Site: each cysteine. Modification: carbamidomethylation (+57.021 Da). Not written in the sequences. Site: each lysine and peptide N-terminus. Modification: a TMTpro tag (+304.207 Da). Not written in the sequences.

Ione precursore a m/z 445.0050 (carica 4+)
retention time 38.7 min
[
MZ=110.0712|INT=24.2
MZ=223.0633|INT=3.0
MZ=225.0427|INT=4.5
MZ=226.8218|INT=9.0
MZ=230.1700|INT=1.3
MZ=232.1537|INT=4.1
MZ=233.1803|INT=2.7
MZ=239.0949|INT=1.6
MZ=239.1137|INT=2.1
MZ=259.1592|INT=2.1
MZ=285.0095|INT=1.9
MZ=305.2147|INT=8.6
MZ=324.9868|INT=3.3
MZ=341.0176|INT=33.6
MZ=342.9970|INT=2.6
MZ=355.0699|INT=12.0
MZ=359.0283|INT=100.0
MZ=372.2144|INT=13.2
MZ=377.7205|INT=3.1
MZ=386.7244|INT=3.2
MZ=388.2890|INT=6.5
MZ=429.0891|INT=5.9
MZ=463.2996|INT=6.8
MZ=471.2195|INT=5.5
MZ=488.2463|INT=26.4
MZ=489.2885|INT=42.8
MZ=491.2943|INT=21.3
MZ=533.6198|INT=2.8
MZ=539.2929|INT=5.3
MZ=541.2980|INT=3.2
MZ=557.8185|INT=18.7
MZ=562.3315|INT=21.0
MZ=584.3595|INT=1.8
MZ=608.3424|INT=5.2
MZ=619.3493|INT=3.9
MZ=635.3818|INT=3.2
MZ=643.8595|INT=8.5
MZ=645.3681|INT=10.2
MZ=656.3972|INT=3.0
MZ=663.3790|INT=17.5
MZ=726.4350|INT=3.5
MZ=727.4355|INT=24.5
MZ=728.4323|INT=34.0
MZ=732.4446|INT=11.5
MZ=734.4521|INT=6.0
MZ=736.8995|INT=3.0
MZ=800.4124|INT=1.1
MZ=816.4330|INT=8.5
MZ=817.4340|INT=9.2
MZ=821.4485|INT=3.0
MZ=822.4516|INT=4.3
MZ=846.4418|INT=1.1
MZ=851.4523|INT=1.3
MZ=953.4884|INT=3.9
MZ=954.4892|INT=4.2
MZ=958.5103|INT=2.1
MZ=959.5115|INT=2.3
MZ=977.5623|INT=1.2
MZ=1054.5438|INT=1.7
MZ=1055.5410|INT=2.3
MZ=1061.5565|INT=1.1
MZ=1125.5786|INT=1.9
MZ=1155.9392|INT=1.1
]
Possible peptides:
  WATHGKPSER - almost certain
Monoisotopic mass: 1775.9928 Da
Matched intensity: 40%
Backbone bonds with an ion: 5 of 9
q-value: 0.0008
Protein match: Glutamine--fructose-6-phosphate aminotransferase [isomerizing] (glmS, Q6MHW0)
Protein positions: 74-83
Explained peaks:
[
MZ=110.0712|INT=24.2 <imm(H)>
MZ=223.0633|INT=3.0 <?>
MZ=225.0427|INT=4.5 <?>
MZ=226.8218|INT=9.0 <?>
MZ=230.1700|INT=1.3 <?>
MZ=232.1537|INT=4.1 <?>
MZ=233.1803|INT=2.7 <?>
MZ=239.0949|INT=1.6 <?>
MZ=239.1137|INT=2.1 <internal-TH>
MZ=259.1592|INT=2.1 <?>
MZ=285.0095|INT=1.9 <?>
MZ=305.2147|INT=8.6 <tag ion>
MZ=324.9868|INT=3.3 <?>
MZ=341.0176|INT=33.6 <?>
MZ=342.9970|INT=2.6 <?>
MZ=355.0699|INT=12.0 <?>
MZ=359.0283|INT=100.0 <?>
MZ=372.2144|INT=13.2 <y7+++>
MZ=377.7205|INT=3.1 <?>
MZ=386.7244|INT=3.2 <?>
MZ=388.2890|INT=6.5 <?>
MZ=429.0891|INT=5.9 <?>
MZ=463.2996|INT=6.8 <a1>
MZ=471.2195|INT=5.5 <y4-NH3>
MZ=488.2463|INT=26.4 <y4>
MZ=489.2885|INT=42.8 <y6++>
MZ=491.2943|INT=21.3 <b1>
MZ=533.6198|INT=2.8 <?>
MZ=539.2929|INT=5.3 <?>
MZ=541.2980|INT=3.2 <?>
MZ=557.8185|INT=18.7 <y7++>
MZ=562.3315|INT=21.0 <b2>
MZ=584.3595|INT=1.8 <?>
MZ=608.3424|INT=5.2 <y8++>
MZ=619.3493|INT=3.9 <?>
MZ=635.3818|INT=3.2 <a3>
MZ=643.8595|INT=8.5 <y9++>
MZ=645.3681|INT=10.2 <b3-H2O>
MZ=656.3972|INT=3.0 <?>
MZ=663.3790|INT=17.5 <b3>
MZ=726.4350|INT=3.5 <?>
MZ=727.4355|INT=24.5 <?>
MZ=728.4323|INT=34.0 <?>
MZ=732.4446|INT=11.5 <?>
MZ=734.4521|INT=6.0 <?>
MZ=736.8995|INT=3.0 <?>
MZ=800.4124|INT=1.1 <?>
MZ=816.4330|INT=8.5 <?>
MZ=817.4340|INT=9.2 <?>
MZ=821.4485|INT=3.0 <?>
MZ=822.4516|INT=4.3 <?>
MZ=846.4418|INT=1.1 <?>
MZ=851.4523|INT=1.3 <?>
MZ=953.4884|INT=3.9 <?>
MZ=954.4892|INT=4.2 <?>
MZ=958.5103|INT=2.1 <?>
MZ=959.5115|INT=2.3 <?>
MZ=977.5623|INT=1.2 <y6>
MZ=1054.5438|INT=1.7 <?>
MZ=1055.5410|INT=2.3 <?>
MZ=1061.5565|INT=1.1 <?>
MZ=1125.5786|INT=1.9 <?>
MZ=1155.9392|INT=1.1 <?>
]

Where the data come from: organism=Bdellovibrio bacteriovorus HD100. The sample: strain: HD100 and K-12 MG1655; material: cell pellet; genotype: wild type; medium: Ca/HEPES buffer. Digestion was done with trypsin. Which instrument? Orbitrap Fusion Lumos.